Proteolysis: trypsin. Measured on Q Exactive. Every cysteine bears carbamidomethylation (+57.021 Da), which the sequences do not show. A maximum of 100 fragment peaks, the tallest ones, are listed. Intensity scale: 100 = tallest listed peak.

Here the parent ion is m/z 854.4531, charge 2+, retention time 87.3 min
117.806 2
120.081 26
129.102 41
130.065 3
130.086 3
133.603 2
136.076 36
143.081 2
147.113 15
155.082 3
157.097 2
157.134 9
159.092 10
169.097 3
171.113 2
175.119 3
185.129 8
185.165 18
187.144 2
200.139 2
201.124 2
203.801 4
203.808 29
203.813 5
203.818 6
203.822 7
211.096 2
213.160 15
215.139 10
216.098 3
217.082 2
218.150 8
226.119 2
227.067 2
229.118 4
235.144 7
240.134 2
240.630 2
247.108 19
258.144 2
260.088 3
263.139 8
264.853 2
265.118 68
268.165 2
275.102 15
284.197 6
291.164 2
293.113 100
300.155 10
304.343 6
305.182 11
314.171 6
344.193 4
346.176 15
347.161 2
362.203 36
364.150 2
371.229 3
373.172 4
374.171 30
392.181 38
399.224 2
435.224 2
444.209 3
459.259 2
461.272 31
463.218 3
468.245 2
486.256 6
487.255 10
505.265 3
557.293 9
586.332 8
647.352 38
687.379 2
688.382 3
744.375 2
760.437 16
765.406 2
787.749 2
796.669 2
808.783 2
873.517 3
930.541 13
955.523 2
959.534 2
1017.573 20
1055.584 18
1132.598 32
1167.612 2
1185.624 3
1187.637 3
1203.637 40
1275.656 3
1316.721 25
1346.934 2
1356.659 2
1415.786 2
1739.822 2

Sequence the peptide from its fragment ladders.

Precursor neutral mass is 1706.892 Da (m/z 854.4531, charge state 2+).

The y series is read from the C-terminus and starts from water plus a proton (19.018):
y1 147.113: +128.095 = K
y2 218.150: +71.037 = A
y3 305.182: +87.032 = S
y4 362.203: +57.021 = G
y5 461.272: +99.069 = V
y6 647.352: +186.080 = W
y7 760.437: +113.085 = L/I
y8 873.517: +113.080 = L/I
y9 930.541: +57.024 = G
y10 1017.573: +87.032 = S
y11 1132.598: +115.025 = D
y12 1203.637: +71.039 = A
y13 1316.721: +113.084 = L/I
y14 1415.786: +99.065 = V
MH+ exceeds the last y ion by 292.11, corresponding to maybe E + Y; order not shown

b series from the N-terminal end, starting value H+ (1.007):
b2 293.113: +292.106 = maybe E + Y; order not shown
b3 392.181: +99.068 = V
b4 505.265: +113.084 = L/I

Together the steps give <292.106>VLADSGLLWVGSAK, with each open stretch written as its mass. Read L as L or I.

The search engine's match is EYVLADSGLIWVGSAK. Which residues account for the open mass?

EY weighs 292.106, for the gap of 292.106.
Calculated mass 1706.888 Da; observed 1706.892 Da.

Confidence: confident, 99%
Assignments: 147.113 y1, 218.150 y2, 305.182 y3, 362.203 y4, 461.272 y5, 647.352 y6, 760.437 y7, 873.517 y8, 930.541 y9, 1017.573 y10, 1132.598 y11, 1203.637 y12, 1316.721 y13, 1415.786 y14, 293.113 b2, 392.181 b3, 505.265 b4, 129.102 y1-H2O, 130.086 y1-NH3, 200.139 y2-H2O, 201.124 y2-NH3, 344.193 y4-H2O, 1185.624 y12-H2O, 275.102 b2-H2O, 374.171 b3-H2O, 487.255 b4-H2O, 265.118 a2, 157.097 internal VG, 157.134 internal LA-CO, 171.113 internal GL, 185.129 internal LA, 185.165 internal VL-CO, 213.160 internal VL, 216.098 internal GSA, 235.144 internal YV-CO, 240.134 internal SGL-H2O, 258.144 internal SGL, 260.088 internal DSG, 263.139 internal YV, 284.197 internal VLA, 300.155 internal LAD, 371.229 internal SGLI, 373.172 internal DSGL, 399.224 internal VLAD, 136.076 Imm-Y, 159.092 Imm-W